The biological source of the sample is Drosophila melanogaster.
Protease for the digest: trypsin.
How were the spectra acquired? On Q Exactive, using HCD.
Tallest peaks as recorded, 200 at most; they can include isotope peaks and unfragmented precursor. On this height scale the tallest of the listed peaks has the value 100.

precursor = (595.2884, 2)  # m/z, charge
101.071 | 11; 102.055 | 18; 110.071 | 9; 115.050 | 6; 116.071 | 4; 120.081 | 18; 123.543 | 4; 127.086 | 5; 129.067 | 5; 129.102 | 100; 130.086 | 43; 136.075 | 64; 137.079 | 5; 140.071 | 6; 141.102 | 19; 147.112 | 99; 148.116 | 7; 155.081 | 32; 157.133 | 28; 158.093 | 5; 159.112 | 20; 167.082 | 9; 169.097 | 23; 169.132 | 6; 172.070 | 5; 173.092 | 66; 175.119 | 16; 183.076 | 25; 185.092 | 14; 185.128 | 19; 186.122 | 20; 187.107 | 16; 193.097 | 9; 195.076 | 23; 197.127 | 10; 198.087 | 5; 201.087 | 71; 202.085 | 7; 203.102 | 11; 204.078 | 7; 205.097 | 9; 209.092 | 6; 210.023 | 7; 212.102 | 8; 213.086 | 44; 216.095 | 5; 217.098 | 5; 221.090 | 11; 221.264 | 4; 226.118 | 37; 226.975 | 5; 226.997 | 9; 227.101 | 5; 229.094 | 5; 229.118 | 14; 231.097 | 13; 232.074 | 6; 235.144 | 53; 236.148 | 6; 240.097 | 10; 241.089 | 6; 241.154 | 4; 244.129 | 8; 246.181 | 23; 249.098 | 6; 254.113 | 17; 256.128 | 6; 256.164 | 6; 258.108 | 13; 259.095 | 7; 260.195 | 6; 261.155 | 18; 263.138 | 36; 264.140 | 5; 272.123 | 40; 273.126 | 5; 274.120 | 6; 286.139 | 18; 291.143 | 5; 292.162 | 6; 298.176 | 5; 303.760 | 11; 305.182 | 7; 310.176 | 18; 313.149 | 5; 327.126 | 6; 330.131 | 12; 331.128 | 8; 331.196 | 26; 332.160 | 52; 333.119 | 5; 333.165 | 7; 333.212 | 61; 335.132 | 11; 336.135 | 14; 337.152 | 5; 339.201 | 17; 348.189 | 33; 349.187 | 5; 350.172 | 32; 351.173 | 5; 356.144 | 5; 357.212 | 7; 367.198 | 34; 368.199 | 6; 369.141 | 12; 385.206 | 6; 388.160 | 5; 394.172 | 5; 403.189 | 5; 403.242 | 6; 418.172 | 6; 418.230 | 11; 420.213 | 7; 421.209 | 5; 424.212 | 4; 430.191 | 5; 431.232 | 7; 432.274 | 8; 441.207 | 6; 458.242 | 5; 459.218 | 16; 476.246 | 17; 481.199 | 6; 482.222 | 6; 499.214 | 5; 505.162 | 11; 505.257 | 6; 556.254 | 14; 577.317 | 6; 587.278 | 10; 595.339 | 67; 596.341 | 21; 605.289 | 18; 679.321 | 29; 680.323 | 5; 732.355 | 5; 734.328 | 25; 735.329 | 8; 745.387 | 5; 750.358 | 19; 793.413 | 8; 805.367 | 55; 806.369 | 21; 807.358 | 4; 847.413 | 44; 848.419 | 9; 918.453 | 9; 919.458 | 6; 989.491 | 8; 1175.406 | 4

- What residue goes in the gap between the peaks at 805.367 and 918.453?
  The separation is 113.086, consistent with leucine or isoleucine (L/I) at residue mass 113.084.

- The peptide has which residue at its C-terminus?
  Lysine, written K.

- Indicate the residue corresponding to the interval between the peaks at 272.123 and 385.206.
  The gap equals 113.083 and corresponds to leucine or isoleucine (L/I), which has a residue mass of 113.084.

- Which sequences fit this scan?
  EAALAEEQSNK - 0.99

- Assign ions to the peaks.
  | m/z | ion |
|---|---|
| 101.071 | imm. Q |
| 102.055 | a1 |
| 129.102 | y1-H2O |
| 130.086 | y1-NH3 |
| 147.112 | y1 |
| 148.116 | y1 isotope |
| 173.092 | a2 |
| 183.076 | b2-H2O |
| 201.087 | b2 |
| 244.129 | a3 |
| 254.113 | b3-H2O |
| 256.164 | AAL internal |
| 261.155 | y2 |
| 272.123 | b3 |
| 273.126 | b3 isotope |
| 330.131 | AEE internal |
| 348.189 | y3 |
| 357.212 | a4 |
| 367.198 | b4-H2O |
| 368.199 | b4-H2O isotope |
| 385.206 | b4 |
| 403.189 | y7^2 |
| 459.218 | y4-NH3 |
| 476.246 | y4 |
| 587.278 | y5-H2O |
| 605.289 | y5 |
| 734.328 | y6 |
| 735.329 | y6 isotope |
| 805.367 | y7 |
| 806.369 | y7 isotope |
| 918.453 | y8 |
| 919.458 | y8 isotope |
| 989.491 | y9 |

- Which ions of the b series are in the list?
  b2, b3 and b4.

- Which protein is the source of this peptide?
  Exportin-1 (emb, Q9TVM2), residues 1030 to 1040.

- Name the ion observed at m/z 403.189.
  What appears at m/z 403.189 is y7^2, namely the last 7 residues (AEEQSNK), charge 2+.

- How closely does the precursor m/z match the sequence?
  0.0 ppm, based on a calculated m/z of 595.2884.